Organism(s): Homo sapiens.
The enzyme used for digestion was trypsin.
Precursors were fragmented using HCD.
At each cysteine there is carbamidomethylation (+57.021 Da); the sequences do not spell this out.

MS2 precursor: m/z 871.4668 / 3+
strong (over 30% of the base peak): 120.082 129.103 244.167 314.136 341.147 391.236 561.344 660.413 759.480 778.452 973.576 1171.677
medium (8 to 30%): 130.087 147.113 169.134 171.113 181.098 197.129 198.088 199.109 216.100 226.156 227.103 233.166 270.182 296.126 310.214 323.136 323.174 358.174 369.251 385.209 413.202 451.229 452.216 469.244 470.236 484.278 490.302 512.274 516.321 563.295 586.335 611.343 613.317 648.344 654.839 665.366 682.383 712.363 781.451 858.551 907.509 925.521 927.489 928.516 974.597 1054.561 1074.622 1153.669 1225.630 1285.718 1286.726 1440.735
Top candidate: (+42.01)-EGNKPVLFQGNTNPTDVVVAVFPK
Certainty: 95%
Lower-ranked matches: none
Chemical formula: C119H186N30O36
Matched intensity: 69%
Cleavages seen: 13 of 23
From protein: Neuropilin-1 (NRP1, O14786)
Residues: 374-397
Observed mass: 2611.379 Da
Marked peaks:
y11: 1171.677
y2: 244.167
y3: 391.236
F immonium: 120.082
y7: 759.480
PTD internal: 314.136
y6: 660.413
y5: 561.344
y9: 973.576
y1-H2O: 129.103
PTDV internal: 413.202
PT internal: 199.109
y10: 1074.622
y11^2+: 586.335
y2-H2O: 226.156
PTDVV internal: 512.274
PV internal: 197.129
y8: 858.551
PV-CO internal: 169.134
y4: 490.302
PTD-H2O internal: 296.126
y1: 147.113
PVL internal: 310.214
VVVA internal: 369.251
b13-H2O^2+: 712.363
NT internal: 216.100
VA internal: 171.113
PTDVVV internal: 611.343
VVA internal: 270.182
PT-H2O internal: 181.098
y1-NH3: 130.087
y12 isotope: 1286.726
y12: 1285.718
b8: 927.489
y11-H2O: 1153.669
NT-H2O internal: 198.088